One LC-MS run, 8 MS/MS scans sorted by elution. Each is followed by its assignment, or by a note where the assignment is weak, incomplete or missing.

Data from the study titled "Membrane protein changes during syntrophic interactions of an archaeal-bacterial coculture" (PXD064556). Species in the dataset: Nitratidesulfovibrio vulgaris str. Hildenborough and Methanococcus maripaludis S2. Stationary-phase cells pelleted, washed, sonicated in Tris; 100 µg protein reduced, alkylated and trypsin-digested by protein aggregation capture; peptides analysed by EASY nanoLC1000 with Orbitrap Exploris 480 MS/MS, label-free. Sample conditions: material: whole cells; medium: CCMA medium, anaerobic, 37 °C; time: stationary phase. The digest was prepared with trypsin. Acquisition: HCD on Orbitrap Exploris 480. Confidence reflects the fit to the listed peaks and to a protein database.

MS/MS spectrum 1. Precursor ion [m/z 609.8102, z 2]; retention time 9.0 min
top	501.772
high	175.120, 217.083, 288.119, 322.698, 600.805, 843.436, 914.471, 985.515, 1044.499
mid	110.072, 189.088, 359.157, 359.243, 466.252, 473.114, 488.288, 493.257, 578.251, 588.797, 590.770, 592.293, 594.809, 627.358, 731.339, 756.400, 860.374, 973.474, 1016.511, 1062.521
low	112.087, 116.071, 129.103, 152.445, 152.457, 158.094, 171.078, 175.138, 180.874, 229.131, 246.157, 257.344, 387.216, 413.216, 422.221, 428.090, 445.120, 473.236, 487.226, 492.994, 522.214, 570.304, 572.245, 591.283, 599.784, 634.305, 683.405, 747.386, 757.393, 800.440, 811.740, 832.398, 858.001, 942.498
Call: SEAASERELAR
Est. probability: 0.99
Modifications: none
Share of listed intensity explained: 77%
Bonds covered: 9 of 10
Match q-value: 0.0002
Protein match: ATP synthase F0, B' subunit, putative (DVU_0780, Q72DZ9)
Position in protein: 64-74
Taxon: Nitratidesulfovibrio vulgaris
Peak assignments:
501.772: y9^2
175.120: y1
217.083: b2
1044.499: b10
600.805: prec-H2O^2
843.436: y7-NH3
985.515: y9-NH3
288.119: b3
914.471: y8-NH3
322.698: y5^2
189.088: a2
359.243: y3
1016.511: a10
860.374: b8
756.400: y6-NH3
973.474: b9
627.358: y5-NH3
466.252: y8^2
493.257: y9-NH3^2
488.288: y4
731.339: b7
359.157: b4
158.094: y1-NH3
246.157: y2
229.131: y2-NH3
112.087: imm. R-NH3
387.216: y6^2
422.221: y7-NH3^2
487.226: b9^2

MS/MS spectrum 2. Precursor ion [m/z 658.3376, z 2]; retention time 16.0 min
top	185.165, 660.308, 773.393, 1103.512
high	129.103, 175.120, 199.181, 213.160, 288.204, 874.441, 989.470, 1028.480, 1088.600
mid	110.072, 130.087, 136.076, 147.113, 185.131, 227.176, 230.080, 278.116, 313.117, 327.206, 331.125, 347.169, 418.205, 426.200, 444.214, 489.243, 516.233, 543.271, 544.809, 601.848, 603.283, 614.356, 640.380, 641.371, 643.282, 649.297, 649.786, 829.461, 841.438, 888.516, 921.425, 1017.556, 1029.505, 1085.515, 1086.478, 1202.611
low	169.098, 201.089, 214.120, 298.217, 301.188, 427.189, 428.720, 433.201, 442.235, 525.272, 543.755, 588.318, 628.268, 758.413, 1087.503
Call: LVNDTLGNAAGDR
Est. probability: 0.99
Modifications: none
Share of listed intensity explained: 58%
Bonds covered: 10 of 12
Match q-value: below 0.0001
Protein match: Sensory box/GGDEF domain/EAL domain protein (DVU_3064, Q726P2)
Position in protein: 196-208
Taxon: Nitratidesulfovibrio vulgaris
Peak assignments:
660.308: y7
1103.512: y11
185.165: a2
773.393: y8
874.441: y9
213.160: b2
989.470: y10
175.120: y1
1086.478: y11-NH3
418.205: y4
603.283: y6
230.080: ND internal
489.243: y5
331.125: NDT internal
347.169: y3
643.282: y7-NH3
313.117: NDT-H2O internal
327.206: b3
444.214: NDTL internal
442.235: b4
214.120: VN internal
428.720: y9-H2O^2
525.272: b5-H2O

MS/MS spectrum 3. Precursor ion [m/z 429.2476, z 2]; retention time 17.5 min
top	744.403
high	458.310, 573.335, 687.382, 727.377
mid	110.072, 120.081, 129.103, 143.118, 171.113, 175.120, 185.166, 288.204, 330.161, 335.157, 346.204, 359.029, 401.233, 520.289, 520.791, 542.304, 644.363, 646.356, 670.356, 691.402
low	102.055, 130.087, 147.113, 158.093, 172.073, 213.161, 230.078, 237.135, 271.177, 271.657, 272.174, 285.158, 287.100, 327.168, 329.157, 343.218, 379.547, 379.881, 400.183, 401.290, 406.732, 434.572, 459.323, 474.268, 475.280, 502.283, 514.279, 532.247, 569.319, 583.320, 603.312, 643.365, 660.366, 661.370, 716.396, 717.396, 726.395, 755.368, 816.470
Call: LGNDGILR
Est. probability: 0.99
Modifications: none
Share of listed intensity explained: 59%
Bonds covered: 7 of 7
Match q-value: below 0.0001
Protein match: Uncharacterized protein (DVU_0262, Q72FF2)
Position in protein: 6-13
Taxon: Nitratidesulfovibrio vulgaris
Peak assignments:
744.403: y7
458.310: y4
687.382: y6
573.335: y5
727.377: y7-NH3
175.120: y1
171.113: b2
143.118: a2
288.204: y2
670.356: y6-NH3
285.158: b3
400.183: b4
401.290: y3
726.395: y7-H2O
158.093: y1-NH3
230.078: ND internal
287.100: GND internal
271.177: y2-NH3
172.073: GN internal

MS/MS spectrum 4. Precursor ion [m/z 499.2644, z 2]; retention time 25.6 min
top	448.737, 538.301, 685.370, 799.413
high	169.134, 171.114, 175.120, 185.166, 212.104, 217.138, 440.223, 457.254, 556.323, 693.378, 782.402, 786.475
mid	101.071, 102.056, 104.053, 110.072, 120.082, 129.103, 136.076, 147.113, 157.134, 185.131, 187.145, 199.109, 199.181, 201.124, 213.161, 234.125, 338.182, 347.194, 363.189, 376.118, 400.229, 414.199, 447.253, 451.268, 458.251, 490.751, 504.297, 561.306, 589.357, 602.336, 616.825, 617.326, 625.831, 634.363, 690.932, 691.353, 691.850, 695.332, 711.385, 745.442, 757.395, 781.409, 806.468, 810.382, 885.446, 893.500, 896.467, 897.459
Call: TPNFSLYR
Est. probability: 0.99
Modifications: none
Share of listed intensity explained: 44%
Bonds covered: 7 of 7
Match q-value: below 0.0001
Protein match: Radical SAM/B12 binding domain protein (DVU_3019, Q726T7)
Position in protein: 192-199
Taxon: Nitratidesulfovibrio vulgaris
Peak assignments:
799.413: y6
448.737: y7^2
685.370: y5
538.301: y4
175.120: y1
171.114: a2
212.104: PN internal
440.223: y7-NH3^2
451.268: y3
896.467: y7
120.082: imm. F
199.109: b2
338.182: y2
781.409: y6-H2O
136.076: imm. Y
490.751: prec-NH3^2
201.124: SL internal

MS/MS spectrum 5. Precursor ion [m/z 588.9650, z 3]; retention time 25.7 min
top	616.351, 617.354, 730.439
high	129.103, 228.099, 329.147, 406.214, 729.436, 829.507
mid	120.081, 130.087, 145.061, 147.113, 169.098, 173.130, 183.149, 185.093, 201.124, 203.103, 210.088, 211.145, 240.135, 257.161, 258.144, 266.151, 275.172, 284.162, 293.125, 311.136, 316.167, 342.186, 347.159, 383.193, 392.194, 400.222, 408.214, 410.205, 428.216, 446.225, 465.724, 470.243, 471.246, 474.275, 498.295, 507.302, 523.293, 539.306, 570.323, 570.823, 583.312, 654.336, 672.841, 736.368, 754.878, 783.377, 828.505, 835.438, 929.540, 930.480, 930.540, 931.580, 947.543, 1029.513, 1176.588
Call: KEYPAFVFEDHNIR
Est. probability: 0.90
Modifications: none
Share of listed intensity explained: 13%
Bonds covered: 8 of 13
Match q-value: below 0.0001
Protein match: Small ribosomal subunit protein uS3 (rpsC, Q72CH4)
Position in protein: 26-39
Taxon: Nitratidesulfovibrio vulgaris
Peak assignments:
672.841: y11^2
120.081: imm. F
783.377: y6
654.336: y5
258.144: b2
539.306: y4
736.368: b6
240.135: b2-H2O
1029.513: y8
392.194: y6^2
465.724: y7^2
835.438: b7
1176.588: y9
Probable co-eluting peptide: GSTTVLPIMQK (2+, m/z 587.83): b2 145.061, y1 147.113, y2 275.172, b4 347.159, y3 406.214, b5 446.225, y5 616.351, y6 729.436, y7 828.505

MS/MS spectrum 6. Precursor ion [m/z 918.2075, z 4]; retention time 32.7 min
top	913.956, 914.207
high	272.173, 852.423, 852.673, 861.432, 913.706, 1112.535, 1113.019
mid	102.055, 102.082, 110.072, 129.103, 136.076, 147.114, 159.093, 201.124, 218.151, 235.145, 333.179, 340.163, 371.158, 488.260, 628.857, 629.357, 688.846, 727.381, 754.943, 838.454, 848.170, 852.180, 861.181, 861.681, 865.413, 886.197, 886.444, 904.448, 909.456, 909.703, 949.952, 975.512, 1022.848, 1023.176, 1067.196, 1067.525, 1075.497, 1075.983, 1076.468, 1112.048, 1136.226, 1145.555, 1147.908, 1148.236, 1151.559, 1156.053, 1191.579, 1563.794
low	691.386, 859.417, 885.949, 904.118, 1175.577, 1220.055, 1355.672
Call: EVGGKDEAIVVISRDTSSGTYESWQHFVMKDAK
Est. probability: 0.90
Modifications: none
Share of listed intensity explained: 53%
Bonds covered: 10 of 32
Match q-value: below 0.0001
Protein match: Phosphate-binding protein (pstS, Q728X5)
Position in protein: 138-170
Taxon: Nitratidesulfovibrio vulgaris
Peak assignments:
913.956: prec-NH3^4
914.207: prec-NH3^4 iso1
913.706: prec-H2O^4
861.432: y31^4 iso1
218.151: y2
1148.236: y31^3 iso1
129.103: y1-H2O
201.124: a2
1067.525: y28^3 iso1
861.681: y31^4 iso2
886.444: y32^4 iso2
886.197: y32^4 iso1
861.181: y31^4
975.512: y8
1151.559: b31^3
136.076: imm. Y
147.114: y1
102.055: a1
110.072: imm. H
1147.908: y31^3
1067.196: y28^3
838.454: y7
333.179: y3
159.093: imm. W
688.846: y11^2
488.260: y8^2
885.949: y32^4
691.386: y6

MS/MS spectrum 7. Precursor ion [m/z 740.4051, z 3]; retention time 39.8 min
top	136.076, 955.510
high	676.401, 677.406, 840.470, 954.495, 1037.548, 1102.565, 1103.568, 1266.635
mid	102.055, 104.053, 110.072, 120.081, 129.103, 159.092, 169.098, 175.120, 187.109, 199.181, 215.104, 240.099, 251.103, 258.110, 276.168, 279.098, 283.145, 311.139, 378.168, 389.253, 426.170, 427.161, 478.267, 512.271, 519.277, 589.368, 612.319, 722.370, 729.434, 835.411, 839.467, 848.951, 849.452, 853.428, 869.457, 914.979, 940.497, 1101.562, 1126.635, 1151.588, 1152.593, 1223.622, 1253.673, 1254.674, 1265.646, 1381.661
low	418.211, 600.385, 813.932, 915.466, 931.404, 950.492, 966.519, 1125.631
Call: HGIEAMTIIGAGLPEEGLAAIR
Est. probability: 0.90
Modifications: none
Share of listed intensity explained: 17%
Bonds covered: 9 of 21
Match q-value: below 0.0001
Protein match: HDIG domain protein (DVU_2058, Q72AD9)
Position in protein: 82-103
Taxon: Nitratidesulfovibrio vulgaris
Peak assignments:
840.470: y8-H2O
478.267: y9^2
853.428: b8
1152.593: b12 iso1
175.120: y1
102.055: imm. E
1151.588: b12
512.271: b10^2
729.434: y7
1126.635: y11 iso1
110.072: imm. H
835.411: b8-H2O
104.053: imm. M
418.211: b8-H2O^2
966.519: b9
1125.631: y11
600.385: y6
Probable co-eluting peptide: VDYFDYSSLLTR (2+, m/z 739.87): b2 215.104, y2 276.168, b3 378.168, y3 389.253, y5 589.368, y6 676.401, y7 839.467, y8 954.495, y9 1101.562

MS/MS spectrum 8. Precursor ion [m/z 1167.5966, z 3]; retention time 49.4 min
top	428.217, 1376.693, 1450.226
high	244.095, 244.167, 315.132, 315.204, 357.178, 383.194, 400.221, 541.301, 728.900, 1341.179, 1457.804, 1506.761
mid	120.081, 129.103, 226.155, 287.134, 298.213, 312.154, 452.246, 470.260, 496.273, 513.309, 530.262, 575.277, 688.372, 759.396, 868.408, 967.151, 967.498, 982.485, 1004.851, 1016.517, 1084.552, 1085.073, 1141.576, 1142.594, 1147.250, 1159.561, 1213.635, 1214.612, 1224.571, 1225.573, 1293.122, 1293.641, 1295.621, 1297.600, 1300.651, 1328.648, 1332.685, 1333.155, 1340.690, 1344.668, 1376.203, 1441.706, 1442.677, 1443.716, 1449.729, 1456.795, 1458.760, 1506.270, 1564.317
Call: VWFVGPIWVEDDYFYKKAGSPVAAATLDEAR
Est. probability: 0.55
Other candidates: TAATLNAAPAPPSHAEGEASAPHDGAHGAESIRLPK selected as M+1 (0.05)
The evidence is split between these peptides.
Peak assignments (first sequence):
728.900: y15^2
1457.804: y15 iso1
1456.795: y15
1449.729: b26^2
1213.635: b10
1328.648: b11
1443.716: b12
120.081: imm. F
1016.517: y10
1506.270: b27^2